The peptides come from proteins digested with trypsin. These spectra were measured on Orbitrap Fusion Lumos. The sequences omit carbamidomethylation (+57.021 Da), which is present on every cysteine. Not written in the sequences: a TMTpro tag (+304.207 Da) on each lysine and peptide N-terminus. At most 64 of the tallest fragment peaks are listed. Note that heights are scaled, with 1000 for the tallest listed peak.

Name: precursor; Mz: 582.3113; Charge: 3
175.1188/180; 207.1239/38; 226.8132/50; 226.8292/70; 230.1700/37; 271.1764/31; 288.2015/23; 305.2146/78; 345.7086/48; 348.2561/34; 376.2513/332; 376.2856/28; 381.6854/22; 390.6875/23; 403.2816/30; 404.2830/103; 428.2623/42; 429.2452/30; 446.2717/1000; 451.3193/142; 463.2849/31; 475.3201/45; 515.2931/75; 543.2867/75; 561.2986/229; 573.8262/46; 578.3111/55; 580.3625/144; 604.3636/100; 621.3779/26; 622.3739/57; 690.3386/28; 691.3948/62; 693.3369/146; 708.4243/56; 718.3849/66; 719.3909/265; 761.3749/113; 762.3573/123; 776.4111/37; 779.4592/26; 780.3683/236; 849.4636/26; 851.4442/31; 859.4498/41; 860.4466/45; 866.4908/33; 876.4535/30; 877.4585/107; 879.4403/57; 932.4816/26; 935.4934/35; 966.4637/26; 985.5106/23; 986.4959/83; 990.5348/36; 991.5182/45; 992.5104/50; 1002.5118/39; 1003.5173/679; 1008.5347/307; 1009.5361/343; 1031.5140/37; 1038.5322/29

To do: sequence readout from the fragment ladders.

Precursor (3+) at m/z 582.3113: neutral mass 1743.912 Da.

y ladder, read from the C-terminal end, beginning with water plus a proton (19.018):
y1 451.3193: +432.3015 = K(+304.21)
y2 580.3625: +129.0432 = E
y3 708.4243: +128.0618 = Q
y4 779.4592: +71.0349 = A
y5 866.4908: +87.0316 = S
How far from the last y ion to MH+? 878.43 = a gap that this step does not resolve

From a start of one proton (1.007), the b ions read from the N-terminal end:
b2 463.2849: +462.2776 = a gap that could be A + S, or G + T, after taking off the terminal +304.21
b3 578.3111: +115.0262 = D
b4 693.3369: +115.0258 = D
b5 780.3683: +87.0314 = S
b6 879.4403: +99.0720 = V
b7 966.4637: +87.0234 = S

Result: [462.2776]DDSVSAQEK, incomplete where a mass is shown.

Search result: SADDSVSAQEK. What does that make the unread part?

- (tmtpro)-SA: calculated 462.276, observed 462.2776
Peptide mass: 1743.914 Da (calculated).

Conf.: 98%
Interpreted peaks: {"tag ion": 305.21, "y(3)-18^2": 345.71, "y(1)": 451.32, "b(2)": 463.28, "b(3)": 578.31, "y(2)": 580.36, "y(3)-17": 691.39, "b(4)": 693.34, "y(3)": 708.42, "b(5)-18": 762.36, "y(4)": 779.46, "b(5)": 780.37, "y(5)-17": 849.46, "a(6)": 851.44, "y(5)": 866.49, "b(6)": 879.44, "b(7)": 966.46}